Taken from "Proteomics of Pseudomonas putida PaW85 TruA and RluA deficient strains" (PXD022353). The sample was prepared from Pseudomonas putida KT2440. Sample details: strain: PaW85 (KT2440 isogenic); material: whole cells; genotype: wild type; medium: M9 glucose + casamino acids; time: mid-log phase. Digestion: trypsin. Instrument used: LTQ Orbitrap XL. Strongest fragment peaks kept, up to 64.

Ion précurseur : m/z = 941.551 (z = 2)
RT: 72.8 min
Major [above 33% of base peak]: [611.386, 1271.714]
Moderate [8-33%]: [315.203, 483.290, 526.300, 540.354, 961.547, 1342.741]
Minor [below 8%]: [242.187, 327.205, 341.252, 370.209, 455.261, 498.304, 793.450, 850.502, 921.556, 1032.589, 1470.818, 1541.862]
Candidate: LKVAGAAPAAAPAPAAAPAPAK (confidence 90%)
Molecular formula: C86H144N24O23
Calculated mass: 1881.0836 Da
Intensity explained: 92%
Cleavages seen: 10 of 21
Source protein: Acetyltransferase component of pyruvate dehydrogenase complex (aceF, Q88QZ6)
Protein's organism: Pseudomonas putida
Matched peaks:
b(2)	242.187
y(3)	315.203
b(3)	341.252
y(5)	483.290
b(6)	540.354
b(7)	611.386
y(9)	793.450
b(10)	850.502
b(11)	921.556
y(11)	961.547
y(12)	1032.589
y(15)	1271.714
y(16)	1342.741
y(18)	1470.818
y(19)	1541.862